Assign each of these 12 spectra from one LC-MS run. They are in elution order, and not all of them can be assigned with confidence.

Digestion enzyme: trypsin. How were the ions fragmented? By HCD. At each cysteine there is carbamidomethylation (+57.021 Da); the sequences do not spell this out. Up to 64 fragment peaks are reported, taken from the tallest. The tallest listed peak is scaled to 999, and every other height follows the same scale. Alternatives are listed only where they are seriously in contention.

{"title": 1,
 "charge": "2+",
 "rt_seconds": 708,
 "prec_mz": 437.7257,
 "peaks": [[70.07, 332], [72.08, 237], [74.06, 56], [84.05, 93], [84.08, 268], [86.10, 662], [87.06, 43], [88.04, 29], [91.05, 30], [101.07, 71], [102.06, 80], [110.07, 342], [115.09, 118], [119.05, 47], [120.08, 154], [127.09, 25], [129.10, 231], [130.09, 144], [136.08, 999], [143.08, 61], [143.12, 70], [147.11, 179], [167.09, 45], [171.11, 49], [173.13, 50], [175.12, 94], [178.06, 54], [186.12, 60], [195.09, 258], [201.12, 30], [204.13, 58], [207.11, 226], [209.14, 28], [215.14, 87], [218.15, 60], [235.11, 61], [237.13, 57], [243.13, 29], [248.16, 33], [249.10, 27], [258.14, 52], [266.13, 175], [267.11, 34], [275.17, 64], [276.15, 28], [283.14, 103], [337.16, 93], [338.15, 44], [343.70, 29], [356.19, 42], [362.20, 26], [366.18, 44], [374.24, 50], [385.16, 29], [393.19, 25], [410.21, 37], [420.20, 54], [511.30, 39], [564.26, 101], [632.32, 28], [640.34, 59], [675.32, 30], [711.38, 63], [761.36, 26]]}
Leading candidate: YAEHVAGK - very high
Share of listed intensity explained: 50%
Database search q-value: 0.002
Order taken from the database: none
Matched peaks: 147.11 y1+, 204.13 y2+, 275.17 y3+, 374.24 y4+, 511.30 y5+, 640.34 y6+, 711.38 y7+, 356.19 y7++, 235.11 b2+, 129.10 y1-H2O+, 130.09 y1-NH3+, 186.12 y2-H2O+, 258.14 y3-NH3+, 207.11 a2+, 338.15 internal AEH, 366.18 internal EHV, 72.08 imm V, 84.05 imm E-H2O, 84.08 imm K-NH3, 102.06 imm E, 110.07 imm H, 136.08 imm Y

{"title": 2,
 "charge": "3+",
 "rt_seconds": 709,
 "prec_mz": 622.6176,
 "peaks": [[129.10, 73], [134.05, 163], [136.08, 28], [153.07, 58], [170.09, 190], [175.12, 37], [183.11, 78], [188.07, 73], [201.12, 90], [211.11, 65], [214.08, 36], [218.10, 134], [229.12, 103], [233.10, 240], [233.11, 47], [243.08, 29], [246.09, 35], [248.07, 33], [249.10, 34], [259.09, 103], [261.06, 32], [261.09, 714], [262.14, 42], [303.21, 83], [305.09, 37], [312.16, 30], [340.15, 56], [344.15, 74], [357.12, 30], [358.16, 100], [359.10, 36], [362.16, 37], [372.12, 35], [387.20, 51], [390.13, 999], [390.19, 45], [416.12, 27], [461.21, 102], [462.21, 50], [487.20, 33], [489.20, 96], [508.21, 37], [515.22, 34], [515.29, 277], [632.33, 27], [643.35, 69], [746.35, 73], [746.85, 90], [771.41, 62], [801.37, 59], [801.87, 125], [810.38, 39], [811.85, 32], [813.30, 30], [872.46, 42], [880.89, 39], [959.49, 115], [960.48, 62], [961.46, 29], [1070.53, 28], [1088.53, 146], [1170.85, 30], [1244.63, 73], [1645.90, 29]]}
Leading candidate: NMQSCGVESTQQPDRK selected as M+1 - very high
Share of listed intensity explained: 27%
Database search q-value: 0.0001
Order taken from the database: N1-M2, S4-C5, G6-V7, P13-D14, R15-K16
Matched peaks: 303.21 y2+, 515.29 y4+, 643.35 y5+, 771.41 y6+, 872.46 y7+, 959.49 y8+, 1088.53 y9+, 1244.63 y11+, 746.35 y13++, 810.38 y14++, 246.09 b2+, 129.10 y1-H2O+, 1070.53 y9-H2O+, 801.37 y14-H2O++, 801.87 y14-NH3++, 357.12 b3-NH3+, 218.10 a2+, 305.09 internal SCG, 746.85 y13++ 13C

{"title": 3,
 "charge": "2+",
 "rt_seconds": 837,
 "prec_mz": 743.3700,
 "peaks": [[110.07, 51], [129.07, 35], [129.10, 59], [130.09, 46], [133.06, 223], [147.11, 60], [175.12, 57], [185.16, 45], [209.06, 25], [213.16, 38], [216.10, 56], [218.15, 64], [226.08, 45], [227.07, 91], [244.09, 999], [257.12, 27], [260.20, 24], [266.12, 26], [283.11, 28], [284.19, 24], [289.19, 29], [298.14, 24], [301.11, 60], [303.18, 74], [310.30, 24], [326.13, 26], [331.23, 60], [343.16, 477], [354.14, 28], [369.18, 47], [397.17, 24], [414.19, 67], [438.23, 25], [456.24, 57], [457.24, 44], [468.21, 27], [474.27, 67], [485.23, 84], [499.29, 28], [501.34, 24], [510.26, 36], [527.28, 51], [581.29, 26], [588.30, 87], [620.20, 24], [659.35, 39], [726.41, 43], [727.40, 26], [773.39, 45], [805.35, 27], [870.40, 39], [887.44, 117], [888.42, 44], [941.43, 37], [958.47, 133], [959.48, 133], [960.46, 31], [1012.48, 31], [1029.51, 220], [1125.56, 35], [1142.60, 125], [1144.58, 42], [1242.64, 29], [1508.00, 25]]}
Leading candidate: DQVLAANNANGQAAK selected as M+1 - high
Share of listed intensity explained: 70%
Order taken from the database: D1-Q2, G11-Q12
Matched peaks: 147.11 y1+, 218.15 y2+, 289.19 y3+, 474.27 y5+, 588.30 y6+, 659.35 y7+, 773.39 y8+, 887.44 y9+, 958.47 y10+, 1029.51 y11+, 1142.60 y12+, 244.09 b2+, 343.16 b3+, 456.24 b4+, 527.28 b5+, 129.10 y1-H2O+, 130.09 y1-NH3+, 457.24 y5-NH3+, 870.40 y9-NH3+, 941.43 y10-NH3+, 1012.48 y11-NH3+, 1125.56 y12-NH3+, 226.08 b2-H2O+, 227.07 b2-NH3+, 326.13 b3-NH3+, 438.23 b4-H2O+, 510.26 b5-NH3+, 581.29 b6-NH3+, 216.10 a2+, 499.29 a5+, 185.16 internal VL-CO, 213.16 internal VL, 257.12 internal AAN, 284.19 internal VLA

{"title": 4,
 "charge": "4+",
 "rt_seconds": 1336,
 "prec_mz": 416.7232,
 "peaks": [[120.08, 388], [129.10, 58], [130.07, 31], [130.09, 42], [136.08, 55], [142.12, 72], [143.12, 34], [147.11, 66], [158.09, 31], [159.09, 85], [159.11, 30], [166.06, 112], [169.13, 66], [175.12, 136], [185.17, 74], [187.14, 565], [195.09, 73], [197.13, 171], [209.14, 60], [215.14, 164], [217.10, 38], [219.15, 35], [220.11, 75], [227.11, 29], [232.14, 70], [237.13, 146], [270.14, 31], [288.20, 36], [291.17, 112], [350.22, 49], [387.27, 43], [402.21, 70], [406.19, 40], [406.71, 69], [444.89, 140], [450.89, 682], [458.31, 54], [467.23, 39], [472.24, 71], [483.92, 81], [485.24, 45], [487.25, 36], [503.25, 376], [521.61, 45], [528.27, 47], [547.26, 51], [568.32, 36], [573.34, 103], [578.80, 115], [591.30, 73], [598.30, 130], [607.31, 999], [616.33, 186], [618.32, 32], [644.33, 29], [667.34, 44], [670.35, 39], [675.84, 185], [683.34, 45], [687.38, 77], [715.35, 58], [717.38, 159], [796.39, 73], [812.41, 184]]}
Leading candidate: TLVHGTSRPPAEWGR - very high
Share of listed intensity explained: 58%
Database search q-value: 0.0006
Order taken from the database: S7-R8, P10-A11, E12-W13
Matched peaks: 175.12 y1+, 232.14 y2+, 547.26 y4+, 715.35 y6+, 812.41 y7+, 406.71 y7++, 528.27 y9++, 578.80 y10++, 607.31 y11++, 675.84 y12++, 450.89 y12+++, 483.92 y13+++, 521.61 y14+++, 215.14 b2+, 158.09 y1-NH3+, 598.30 y11-H2O++, 197.13 b2-H2O+, 187.14 a2+, 195.09 internal HG, 209.14 internal VH-CO, 237.13 internal VH, 350.22 internal LVH, 402.21 internal GTSR, 159.09 imm W

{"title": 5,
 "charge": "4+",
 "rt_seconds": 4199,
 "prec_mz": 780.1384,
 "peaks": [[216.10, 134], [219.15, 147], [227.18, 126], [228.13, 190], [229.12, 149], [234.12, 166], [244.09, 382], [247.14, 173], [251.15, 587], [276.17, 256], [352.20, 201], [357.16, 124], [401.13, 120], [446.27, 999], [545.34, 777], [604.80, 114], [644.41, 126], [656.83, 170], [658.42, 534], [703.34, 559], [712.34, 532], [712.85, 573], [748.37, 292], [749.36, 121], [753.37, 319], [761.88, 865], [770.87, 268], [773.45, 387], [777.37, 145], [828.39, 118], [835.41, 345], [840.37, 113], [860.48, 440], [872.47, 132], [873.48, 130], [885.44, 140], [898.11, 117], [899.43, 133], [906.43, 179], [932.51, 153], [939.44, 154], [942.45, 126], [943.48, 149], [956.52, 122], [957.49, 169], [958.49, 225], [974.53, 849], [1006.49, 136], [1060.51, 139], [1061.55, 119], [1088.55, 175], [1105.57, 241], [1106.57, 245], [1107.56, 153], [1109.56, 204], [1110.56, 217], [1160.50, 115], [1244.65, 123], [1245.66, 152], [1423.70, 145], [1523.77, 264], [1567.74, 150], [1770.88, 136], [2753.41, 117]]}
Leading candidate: LHTWLAEHGYSQVFVDQMNSDIVGITR selected as M+1 - very high
Share of listed intensity explained: 69%
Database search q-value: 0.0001
Order taken from the database: L1-H2, W4-Y10, S11-Q12, V15-D16, G24-I25, T26-R27
Matched peaks: 276.17 y2+, 446.27 y4+, 545.34 y5+, 658.42 y6+, 773.45 y7+, 860.48 y8+, 974.53 y9+, 1105.57 y10+, 251.15 b2+, 352.20 b3+, 604.80 b10++, 1423.70 b12+, 712.34 b12++, 761.88 b13++, 835.41 b14++, 942.45 b16++, 1006.49 b17++, 956.52 y9-H2O+, 957.49 y9-NH3+, 1088.55 y10-NH3+, 703.34 b12-H2O++, 753.37 b13-NH3++, 216.10 internal SQ, 219.15 internal VF-CO, 228.13 internal QV, 229.12 internal DI, 244.09 internal DQ, 247.14 internal VF, 712.85 b12++ 13C, 958.49 y9-NH3+ 13C, 1106.57 y10+ 13C

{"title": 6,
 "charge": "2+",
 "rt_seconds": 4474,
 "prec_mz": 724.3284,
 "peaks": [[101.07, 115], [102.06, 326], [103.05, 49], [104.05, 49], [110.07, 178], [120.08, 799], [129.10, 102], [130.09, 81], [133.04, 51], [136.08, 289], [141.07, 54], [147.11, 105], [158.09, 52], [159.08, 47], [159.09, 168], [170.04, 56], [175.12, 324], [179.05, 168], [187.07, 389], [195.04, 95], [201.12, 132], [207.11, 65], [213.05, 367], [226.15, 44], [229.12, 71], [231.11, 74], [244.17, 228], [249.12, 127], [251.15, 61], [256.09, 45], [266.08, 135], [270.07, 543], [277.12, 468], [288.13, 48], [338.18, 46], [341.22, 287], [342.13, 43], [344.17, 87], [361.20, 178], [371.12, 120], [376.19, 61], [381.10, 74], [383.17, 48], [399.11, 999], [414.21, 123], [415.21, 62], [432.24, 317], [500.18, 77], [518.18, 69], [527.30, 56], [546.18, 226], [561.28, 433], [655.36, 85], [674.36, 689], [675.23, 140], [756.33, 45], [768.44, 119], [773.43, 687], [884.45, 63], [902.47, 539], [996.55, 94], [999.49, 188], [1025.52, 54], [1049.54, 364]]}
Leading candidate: DN[-17.0265]GEFEVIEAWR - moderate
Matched peaks: 175.12 y1+, 361.20 y2+, 432.24 y3+, 561.28 y4+, 674.36 y5+, 773.43 y6+, 902.47 y7+, 1049.54 y8+, 213.05 b2+, 270.07 b3+, 399.11 b4+, 546.18 b5+, 675.23 b6+, 158.09 y1-NH3+, 344.17 y2-NH3+, 415.21 y3-NH3+, 195.04 b2-H2O+, 381.10 b4-H2O+, 371.12 a4+, 159.08 internal GE-CO, 187.07 internal GE, 201.12 internal EV-CO, 229.12 internal EV, 249.12 internal EF-CO, 277.12 internal EF, 376.19 internal FEV, 102.06 imm E, 120.08 imm F, 159.09 imm W

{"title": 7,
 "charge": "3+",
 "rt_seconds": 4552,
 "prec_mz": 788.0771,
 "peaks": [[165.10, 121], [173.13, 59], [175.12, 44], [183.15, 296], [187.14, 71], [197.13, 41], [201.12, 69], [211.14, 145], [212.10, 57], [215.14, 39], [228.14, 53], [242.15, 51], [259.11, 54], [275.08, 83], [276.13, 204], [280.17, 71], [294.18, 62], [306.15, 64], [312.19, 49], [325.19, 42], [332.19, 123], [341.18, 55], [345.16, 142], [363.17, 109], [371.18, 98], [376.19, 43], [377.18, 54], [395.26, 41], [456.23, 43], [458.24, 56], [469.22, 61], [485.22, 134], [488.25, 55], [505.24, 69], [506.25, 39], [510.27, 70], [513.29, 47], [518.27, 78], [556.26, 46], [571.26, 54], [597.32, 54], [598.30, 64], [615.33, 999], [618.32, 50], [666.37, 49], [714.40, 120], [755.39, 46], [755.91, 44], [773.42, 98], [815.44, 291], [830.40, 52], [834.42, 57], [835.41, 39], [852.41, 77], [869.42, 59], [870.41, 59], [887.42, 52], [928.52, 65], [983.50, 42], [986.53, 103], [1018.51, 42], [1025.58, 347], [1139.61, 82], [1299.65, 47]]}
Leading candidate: FQSISAFAPICNPITVPWGQK selected as M+1 - very high
Share of listed intensity explained: 74%
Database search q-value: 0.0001
Order taken from the database: F1-Q2, I4-A8, P9-I10, G19-K21
Matched peaks: 332.19 y3+, 518.27 y4+, 615.33 y5+, 714.40 y6+, 815.44 y7+, 928.52 y8+, 1025.58 y9+, 513.29 y9++, 1139.61 y10+, 1299.65 y11+, 755.39 y13++, 276.13 b2+, 363.17 b3+, 852.41 b8+, 598.30 y5-NH3+, 259.11 b2-NH3+, 345.16 b3-H2O+, 458.24 b4-H2O+, 834.42 b8-H2O+, 835.41 b8-NH3+, 173.13 internal SI-CO, 183.15 internal PI-CO, 187.14 internal IT-CO, 197.13 internal VP, 201.12 internal SI, 211.14 internal PI, 212.10 internal NP, 215.14 internal IT, 275.08 internal CN, 294.18 internal PIT-H2O, 306.15 internal SAF, 312.19 internal PIT, 325.19 internal NPI, 371.18 internal PIC, 377.18 internal SAFA, 469.22 internal PWGQ, 485.22 internal PICN

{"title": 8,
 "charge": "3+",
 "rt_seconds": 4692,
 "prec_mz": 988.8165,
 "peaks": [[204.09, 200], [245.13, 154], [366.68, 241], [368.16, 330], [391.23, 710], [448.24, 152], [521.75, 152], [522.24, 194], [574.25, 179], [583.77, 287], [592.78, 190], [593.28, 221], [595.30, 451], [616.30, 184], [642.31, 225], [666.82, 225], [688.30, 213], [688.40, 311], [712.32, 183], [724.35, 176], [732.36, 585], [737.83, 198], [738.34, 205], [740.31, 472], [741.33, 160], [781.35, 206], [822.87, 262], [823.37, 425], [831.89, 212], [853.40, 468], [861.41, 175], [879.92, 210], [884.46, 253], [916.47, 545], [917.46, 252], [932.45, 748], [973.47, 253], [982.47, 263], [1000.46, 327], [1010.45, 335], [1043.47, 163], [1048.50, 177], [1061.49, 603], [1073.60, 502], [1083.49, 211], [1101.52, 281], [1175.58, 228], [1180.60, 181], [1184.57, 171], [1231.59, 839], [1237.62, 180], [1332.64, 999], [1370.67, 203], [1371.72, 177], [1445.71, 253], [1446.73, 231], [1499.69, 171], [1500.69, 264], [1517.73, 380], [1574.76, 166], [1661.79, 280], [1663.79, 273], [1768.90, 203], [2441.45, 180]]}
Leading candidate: AACQTAHIFTTVSEITGLEAEHFLCR selected as M+2 - very high
Share of listed intensity explained: 62%
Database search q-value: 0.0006
Order taken from the database: A1-A6, T11-V12, G17-L18, L24-R26
Matched peaks: 448.24 y3+, 595.30 y4+, 732.36 y5+, 366.68 y5++, 861.41 y6+, 932.45 y7+, 1061.49 y8+, 1231.59 y10+, 616.30 y10++, 1332.64 y11+, 666.82 y11++, 1445.71 y12+, 1574.76 y13+, 1661.79 y14+, 1180.60 y20++, 740.31 b7+, 853.40 b8+, 1000.46 b9+, 1101.52 b10+, 1517.73 b14+, 1184.57 b22++, 1043.47 y8-H2O+, 522.24 y8-H2O++, 822.87 y14-NH3++, 973.47 y17-NH3++, 1083.49 b10-H2O+, 592.78 b11-H2O++, 593.28 b11-NH3++, 642.31 b12-H2O++, 1370.67 b13-H2O+, 1499.69 b14-H2O+, 1500.69 b14-NH3+, 1175.58 b22-H2O++, 712.32 a7+, 982.47 p-NH3+++, 823.37 y14-NH3++ 13C

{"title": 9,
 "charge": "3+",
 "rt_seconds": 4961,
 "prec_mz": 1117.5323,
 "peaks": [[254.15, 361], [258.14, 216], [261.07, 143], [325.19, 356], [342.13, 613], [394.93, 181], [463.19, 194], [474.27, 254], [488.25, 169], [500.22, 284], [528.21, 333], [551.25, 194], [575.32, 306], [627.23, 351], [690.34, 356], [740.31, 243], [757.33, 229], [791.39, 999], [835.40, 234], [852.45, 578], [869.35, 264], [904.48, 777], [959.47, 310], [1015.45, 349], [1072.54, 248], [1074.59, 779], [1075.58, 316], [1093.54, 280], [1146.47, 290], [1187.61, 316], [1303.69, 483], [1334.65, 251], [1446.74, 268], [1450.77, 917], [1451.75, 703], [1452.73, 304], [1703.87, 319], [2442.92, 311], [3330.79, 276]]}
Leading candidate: QVGDEDLEEMIESGNPGVFTQGIITDTQQAK selected as M+1 - high; alternatively QVGDEDLEEMIESGN[+0.9840]PGVFTQGIITDTQQAK - very low
Either deamidation, or the instrument picked a heavier isotope.
Share of listed intensity explained: 52%
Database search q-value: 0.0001
Order taken from the database: Q1-L7, E8-M10, I11-N15, P16-V18, T20-Q21, G22-I23, Q28-K31
Matched peaks (first sequence): 474.27 y4+, 575.32 y5+, 690.34 y6+, 791.39 y7+, 904.48 y8+, 1074.59 y10+, 1303.69 y12+, 1450.77 y13+, 1703.87 y16+, 852.45 y16++, 757.33 b7+, 1146.47 b10+, 627.23 b6-NH3+, 740.31 b7-NH3+, 869.35 b8-NH3+, 254.15 internal PGV

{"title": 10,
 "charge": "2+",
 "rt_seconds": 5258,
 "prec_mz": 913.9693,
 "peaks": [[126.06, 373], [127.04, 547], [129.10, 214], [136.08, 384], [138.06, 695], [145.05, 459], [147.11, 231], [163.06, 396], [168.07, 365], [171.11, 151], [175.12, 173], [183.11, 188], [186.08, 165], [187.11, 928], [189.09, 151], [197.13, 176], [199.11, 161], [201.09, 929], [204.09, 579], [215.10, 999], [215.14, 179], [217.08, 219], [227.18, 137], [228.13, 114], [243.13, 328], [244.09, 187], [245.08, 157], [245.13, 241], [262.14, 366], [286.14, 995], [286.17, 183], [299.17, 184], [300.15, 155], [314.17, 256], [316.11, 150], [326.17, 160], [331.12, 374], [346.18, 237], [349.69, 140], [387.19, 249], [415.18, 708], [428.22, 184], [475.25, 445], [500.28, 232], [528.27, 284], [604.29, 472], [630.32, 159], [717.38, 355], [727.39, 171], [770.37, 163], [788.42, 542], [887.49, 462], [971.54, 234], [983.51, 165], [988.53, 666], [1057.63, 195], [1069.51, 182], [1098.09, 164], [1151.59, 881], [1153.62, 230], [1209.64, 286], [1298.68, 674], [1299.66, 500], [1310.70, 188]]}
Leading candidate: DVAELFYTVALENVDK selected as M+1 - very high
Share of listed intensity explained: 55%
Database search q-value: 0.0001
Order taken from the database: D1-V2, N13-V14
Matched peaks: 147.11 y1+, 262.14 y2+, 475.25 y4+, 604.29 y5+, 717.38 y6+, 788.42 y7+, 887.49 y8+, 988.53 y9+, 1151.59 y10+, 1298.68 y11+, 215.10 b2+, 286.14 b3+, 415.18 b4+, 528.27 b5+, 129.10 y1-H2O+, 187.11 a2+, 171.11 internal VA, 201.09 internal AE, 215.14 internal EL-CO, 243.13 internal EL, 244.09 internal EN, 300.15 internal VAE, 314.17 internal AEL, 428.22 internal ALEN, 136.08 imm Y

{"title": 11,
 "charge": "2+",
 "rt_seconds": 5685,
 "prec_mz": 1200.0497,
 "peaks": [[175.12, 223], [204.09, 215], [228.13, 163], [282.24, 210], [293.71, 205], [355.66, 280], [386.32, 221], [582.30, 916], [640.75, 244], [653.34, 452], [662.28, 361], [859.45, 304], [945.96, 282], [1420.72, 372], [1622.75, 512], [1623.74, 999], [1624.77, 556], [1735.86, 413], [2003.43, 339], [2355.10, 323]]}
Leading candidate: DEFGNVISDEFSGSFLAPFYR selected as M+2 - moderate; alternatively DEFGN[+0.9840]VISDEFSGSFLAPFYR selected as M+1 - very low
Either deamidation, or the instrument picked a heavier isotope.
Matched peaks (first sequence): 175.12 y1+, 582.30 y4+, 653.34 y5+, 1622.75 y14+, 662.28 b6+, 1623.74 y14+ 13C

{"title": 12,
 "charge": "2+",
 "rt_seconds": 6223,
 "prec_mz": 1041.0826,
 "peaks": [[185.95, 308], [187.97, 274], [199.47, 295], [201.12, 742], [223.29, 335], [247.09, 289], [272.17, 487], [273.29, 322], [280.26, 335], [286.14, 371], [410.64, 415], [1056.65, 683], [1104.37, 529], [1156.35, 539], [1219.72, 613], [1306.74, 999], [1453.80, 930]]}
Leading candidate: LGDIDLFSYSLSALSLLPR selected as M+1 - high
Share of listed intensity explained: 57%
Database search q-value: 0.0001
Order taken from the database: L1-D3, I4-L6, S10-L17, P18-R19
Matched peaks: 272.17 y2+, 1056.65 y10+, 1219.72 y11+, 1306.74 y12+, 1453.80 y13+, 286.14 b3+, 201.12 internal SL